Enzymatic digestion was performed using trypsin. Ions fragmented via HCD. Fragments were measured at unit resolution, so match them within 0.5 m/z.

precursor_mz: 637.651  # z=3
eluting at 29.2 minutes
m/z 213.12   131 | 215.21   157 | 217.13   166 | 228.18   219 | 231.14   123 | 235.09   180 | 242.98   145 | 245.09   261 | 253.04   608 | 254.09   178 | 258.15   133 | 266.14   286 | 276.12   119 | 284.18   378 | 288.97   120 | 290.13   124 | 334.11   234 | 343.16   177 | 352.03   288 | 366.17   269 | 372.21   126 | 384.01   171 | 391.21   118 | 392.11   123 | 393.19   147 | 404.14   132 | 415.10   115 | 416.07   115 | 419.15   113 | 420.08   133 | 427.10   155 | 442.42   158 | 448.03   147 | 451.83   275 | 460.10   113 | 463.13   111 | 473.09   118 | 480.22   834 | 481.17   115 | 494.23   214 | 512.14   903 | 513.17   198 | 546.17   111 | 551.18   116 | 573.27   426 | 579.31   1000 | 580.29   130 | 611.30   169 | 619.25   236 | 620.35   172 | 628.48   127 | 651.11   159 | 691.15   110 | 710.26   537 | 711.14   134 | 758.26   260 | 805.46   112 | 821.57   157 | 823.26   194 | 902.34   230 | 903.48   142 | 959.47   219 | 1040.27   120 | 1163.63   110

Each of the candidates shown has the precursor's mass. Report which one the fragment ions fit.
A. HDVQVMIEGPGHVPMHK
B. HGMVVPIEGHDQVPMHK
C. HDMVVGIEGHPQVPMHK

Answer: A (HDVQVMIEGPGHVPMHK).

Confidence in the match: 99%
Fragment assignments:
mz,ion
579.31,b5
512.14,y4
480.22,b4 or y9(2+)
253.04,b2
710.26,b6
573.27,b11-H2O(2+)
284.18,y2
352.03,b3
266.14,y2-H2O
451.83,y8(2+)
334.11,b3-H2O
902.34,y8
959.47,y9
494.23,y4-H2O
513.17,y4 isotope
823.26,b7
235.09,b2-H2O
611.30,y5
651.11,b12(2+)
903.48,y8 isotope
711.14,b6 isotope
580.29,b5 isotope
290.13,b5(2+)
415.10,y3
805.46,y7 or b15-H2O(2+)
463.13,b4-NH3
1163.63,b11